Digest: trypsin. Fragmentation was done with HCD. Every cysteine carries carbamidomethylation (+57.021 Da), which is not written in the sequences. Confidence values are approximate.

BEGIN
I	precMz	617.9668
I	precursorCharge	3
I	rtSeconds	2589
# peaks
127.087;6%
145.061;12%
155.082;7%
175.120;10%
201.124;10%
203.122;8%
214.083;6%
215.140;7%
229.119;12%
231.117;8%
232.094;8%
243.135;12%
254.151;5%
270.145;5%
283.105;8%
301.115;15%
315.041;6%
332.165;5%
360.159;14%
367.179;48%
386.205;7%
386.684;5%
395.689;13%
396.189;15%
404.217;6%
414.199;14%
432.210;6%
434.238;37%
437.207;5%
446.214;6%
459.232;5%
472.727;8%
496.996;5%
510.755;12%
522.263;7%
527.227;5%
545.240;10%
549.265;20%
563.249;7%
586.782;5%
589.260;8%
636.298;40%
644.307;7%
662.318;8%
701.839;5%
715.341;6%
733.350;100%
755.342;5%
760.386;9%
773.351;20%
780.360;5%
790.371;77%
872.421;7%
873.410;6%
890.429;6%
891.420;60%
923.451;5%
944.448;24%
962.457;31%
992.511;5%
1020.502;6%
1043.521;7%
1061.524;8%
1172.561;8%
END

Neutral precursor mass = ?
The calculation (m/z − 1.00728) × 3 returns 1850.879 Da.

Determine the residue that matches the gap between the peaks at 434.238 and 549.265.
They sit 115.027 apart, and that matches aspartate (D) (residue mass 115.027).

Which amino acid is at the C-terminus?
R = arginine.

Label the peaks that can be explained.
175.120 y_1
434.238 y_4
549.265 y_5
636.298 y_6
733.350 y_7
367.179 y_7++
790.371 y_8
395.689 y_8++
891.420 y_9
446.214 y_9++
962.457 y_10
1061.524 y_11
145.061 b_2
232.094 b_3
432.210 b_5
563.249 b_6
662.318 b_7
890.429 b_9
715.341 y_7-H2O
386.684 y_8-H2O++
873.410 y_9-H2O
437.207 y_9-H2O++
944.448 y_10-H2O
472.727 y_10-H2O++
1043.521 y_11-H2O
522.263 y_11-H2O++
1172.561 y_12-H2O
586.782 y_12-H2O++
701.839 y_14-H2O++
214.083 b_3-H2O
301.115 b_4-H2O
414.199 b_5-H2O
545.240 b_6-H2O
644.307 b_7-H2O
773.351 b_8-H2O
872.421 b_9-H2O
404.217 a_5
127.087 int. GP-CO
155.082 int. GP
201.124 int. SI
203.122 int. MV-CO
229.119 int. VE
231.117 int. MV
332.165 int. SIM
360.159 int. MVE
459.232 int. MVEV

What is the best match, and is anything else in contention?
SGSSIMVEVATGPSDSATR
Confidence in the match: 99%

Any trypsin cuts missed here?
The peptide contains none.

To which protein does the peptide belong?
Signal peptide peptidase-like 2B (SPPL2B, Q8TCT7), residues 372 to 390.

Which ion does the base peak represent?
m/z 733.350 is due to y_7, that is, the last 7 residues (PSDSATR), charge 1+.